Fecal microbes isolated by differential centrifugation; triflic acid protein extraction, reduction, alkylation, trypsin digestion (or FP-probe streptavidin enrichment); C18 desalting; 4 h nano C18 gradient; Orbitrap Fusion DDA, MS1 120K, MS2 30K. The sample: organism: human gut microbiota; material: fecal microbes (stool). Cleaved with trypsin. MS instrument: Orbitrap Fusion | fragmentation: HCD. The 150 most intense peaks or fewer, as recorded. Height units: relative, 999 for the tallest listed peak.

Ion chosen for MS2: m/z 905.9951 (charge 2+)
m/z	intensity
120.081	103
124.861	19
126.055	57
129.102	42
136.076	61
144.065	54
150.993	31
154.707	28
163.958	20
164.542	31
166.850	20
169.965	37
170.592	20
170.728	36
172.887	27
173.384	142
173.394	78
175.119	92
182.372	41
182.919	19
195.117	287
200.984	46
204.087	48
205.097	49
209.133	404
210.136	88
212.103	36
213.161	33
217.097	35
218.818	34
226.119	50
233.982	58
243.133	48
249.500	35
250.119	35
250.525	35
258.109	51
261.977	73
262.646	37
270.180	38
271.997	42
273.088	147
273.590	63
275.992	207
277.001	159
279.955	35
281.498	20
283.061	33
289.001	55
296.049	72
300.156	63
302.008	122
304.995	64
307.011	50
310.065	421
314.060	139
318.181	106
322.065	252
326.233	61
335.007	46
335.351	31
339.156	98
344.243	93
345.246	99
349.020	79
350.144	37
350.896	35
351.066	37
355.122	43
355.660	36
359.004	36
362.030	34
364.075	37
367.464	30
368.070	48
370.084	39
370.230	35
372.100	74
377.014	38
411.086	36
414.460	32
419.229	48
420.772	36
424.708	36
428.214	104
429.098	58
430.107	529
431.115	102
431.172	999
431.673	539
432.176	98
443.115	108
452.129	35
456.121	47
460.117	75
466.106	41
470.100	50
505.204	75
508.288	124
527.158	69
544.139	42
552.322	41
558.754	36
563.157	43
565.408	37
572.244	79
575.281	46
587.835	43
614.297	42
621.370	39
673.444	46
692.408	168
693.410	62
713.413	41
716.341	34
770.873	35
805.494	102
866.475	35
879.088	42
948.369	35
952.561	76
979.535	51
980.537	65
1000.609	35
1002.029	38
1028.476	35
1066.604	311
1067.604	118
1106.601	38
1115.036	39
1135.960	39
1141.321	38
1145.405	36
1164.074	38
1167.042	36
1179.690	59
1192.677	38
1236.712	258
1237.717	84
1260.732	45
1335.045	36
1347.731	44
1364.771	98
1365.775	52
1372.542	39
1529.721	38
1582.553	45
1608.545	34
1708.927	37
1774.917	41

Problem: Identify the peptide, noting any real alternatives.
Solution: FGLEQGINFIAISFVR (0.99)

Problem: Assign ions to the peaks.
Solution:
y9	1066.604
y11	1236.712
y6	692.408
y4	508.288
y9 13C	1067.604
b3	318.181
F immonium	120.081
y7	805.494
y12	1364.771
y1	175.119
y11 13C	1237.717
y8	952.561
y6 13C	693.410
y10	1179.690
y12 13C	1365.775
b2	205.097
b5	575.281
y12-NH3	1347.731
b6-H2O	614.297
y5	621.370